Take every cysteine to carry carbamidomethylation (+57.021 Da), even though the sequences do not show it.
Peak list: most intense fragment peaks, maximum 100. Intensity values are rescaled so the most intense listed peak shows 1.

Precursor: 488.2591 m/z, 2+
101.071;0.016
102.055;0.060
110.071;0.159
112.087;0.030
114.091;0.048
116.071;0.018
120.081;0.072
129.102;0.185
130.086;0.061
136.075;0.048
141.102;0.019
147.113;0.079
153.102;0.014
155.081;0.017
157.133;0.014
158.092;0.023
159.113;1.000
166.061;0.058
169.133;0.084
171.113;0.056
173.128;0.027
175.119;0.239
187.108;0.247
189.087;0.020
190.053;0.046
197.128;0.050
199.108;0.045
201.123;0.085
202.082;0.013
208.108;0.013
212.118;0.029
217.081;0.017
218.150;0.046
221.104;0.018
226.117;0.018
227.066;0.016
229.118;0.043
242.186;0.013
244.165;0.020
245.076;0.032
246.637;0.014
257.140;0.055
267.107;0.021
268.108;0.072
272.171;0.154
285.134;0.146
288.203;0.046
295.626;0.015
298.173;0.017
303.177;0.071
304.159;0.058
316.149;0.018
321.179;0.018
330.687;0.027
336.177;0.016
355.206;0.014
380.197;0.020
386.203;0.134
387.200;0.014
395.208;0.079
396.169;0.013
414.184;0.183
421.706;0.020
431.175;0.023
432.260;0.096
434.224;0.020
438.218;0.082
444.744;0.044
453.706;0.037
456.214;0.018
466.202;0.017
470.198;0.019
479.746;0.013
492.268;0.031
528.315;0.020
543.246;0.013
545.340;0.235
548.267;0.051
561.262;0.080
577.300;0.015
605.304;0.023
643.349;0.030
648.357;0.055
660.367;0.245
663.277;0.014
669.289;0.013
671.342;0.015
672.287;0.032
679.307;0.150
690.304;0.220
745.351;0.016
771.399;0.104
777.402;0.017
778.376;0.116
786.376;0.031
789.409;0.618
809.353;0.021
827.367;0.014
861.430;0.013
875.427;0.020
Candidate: SVEDLKER (confident)
PTMs: none
Formula: C40H70N12O16
Calculated mass: 974.5033 Da
Bonds covered: 7 of 7
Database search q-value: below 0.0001
Protein match: DNA methyltransferase 1-associated protein 1 (DMAP1, Q9NPF5)
Protein positions: 187-194
Species: Homo sapiens
Observed mass: 974.504 Da
Order taken from the database: none
Peaks accounted for:
mz,ion
175.119,y(1)
304.159,y(2)
432.260,y(3)
545.340,y(4)
660.367,y(5)
330.687,y(5)^2+
789.409,y(6)
395.208,y(6)^2+
444.744,y(7)^2+
187.108,b(2)
316.149,b(3)
431.175,b(4)
158.092,y(1)-NH3
528.315,y(4)-NH3
771.399,y(6)-H2O
386.203,y(6)-H2O^2+
159.113,a(2)
479.746,parent-NH3^2+
201.123,int(VE-CO)
217.081,int(ED-CO)
227.066,int(ED-H2O)
229.118,int(VE)
242.186,int(LK)
245.076,int(ED)
102.055,Imm-E
112.087,Imm-R-NH3
Apparently also in the isolation window: TPVMNSEAK [z=2] - y(1) 147.113, b(2) 199.108, y(2) 218.150, y(4) 434.224, y(5) 548.267, y(6) 679.307, y(7) 778.376, y(8) 875.427

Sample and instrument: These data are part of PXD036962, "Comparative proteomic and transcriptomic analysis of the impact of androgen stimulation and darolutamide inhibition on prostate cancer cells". Sample: Homo sapiens. The sample: strain: VCaP; material: prostate cancer cell line. Protease used: trypsin. Acquisition details: instrument Q Exactive Plus, fragmentation HCD.